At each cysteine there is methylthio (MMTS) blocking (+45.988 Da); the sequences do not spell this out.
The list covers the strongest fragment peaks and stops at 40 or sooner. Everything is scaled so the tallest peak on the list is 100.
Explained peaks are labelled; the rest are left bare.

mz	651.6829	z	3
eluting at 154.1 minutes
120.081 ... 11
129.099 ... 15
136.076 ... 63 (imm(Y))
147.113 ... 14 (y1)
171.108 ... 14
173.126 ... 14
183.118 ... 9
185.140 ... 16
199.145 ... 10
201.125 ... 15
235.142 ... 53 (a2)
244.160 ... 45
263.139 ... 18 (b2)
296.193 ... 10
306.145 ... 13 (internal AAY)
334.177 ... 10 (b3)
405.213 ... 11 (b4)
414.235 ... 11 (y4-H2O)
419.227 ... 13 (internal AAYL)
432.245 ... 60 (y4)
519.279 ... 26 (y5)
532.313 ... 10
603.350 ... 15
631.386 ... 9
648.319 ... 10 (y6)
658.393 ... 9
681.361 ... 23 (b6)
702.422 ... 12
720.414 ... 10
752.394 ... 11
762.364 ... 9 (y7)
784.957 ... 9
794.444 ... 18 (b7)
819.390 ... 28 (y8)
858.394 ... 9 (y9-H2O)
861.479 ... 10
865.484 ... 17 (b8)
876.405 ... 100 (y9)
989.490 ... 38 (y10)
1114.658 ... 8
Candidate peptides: {"YVAAYLLAVLGGNESPTSK": 0.99}
Calculated monoisotopic mass: 1952.0255 Da
Backbone bonds with an ion: 14 of 18
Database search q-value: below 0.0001
Source protein: Large ribosomal subunit protein P2 (RPLP2, A0A1D5PMT8)
Position in protein: 3-21
Species: Gallus gallus
Order not shown by the fragments: Y1-V2, Y5-L6, P16-S18

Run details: Source species: Gallus gallus. Sample conditions: strain: specific-pathogen-free White Leghorn; material: spleen; time: 4 days post-infection. The digest was prepared with trypsin. What were the spectra measured on? Q Exactive.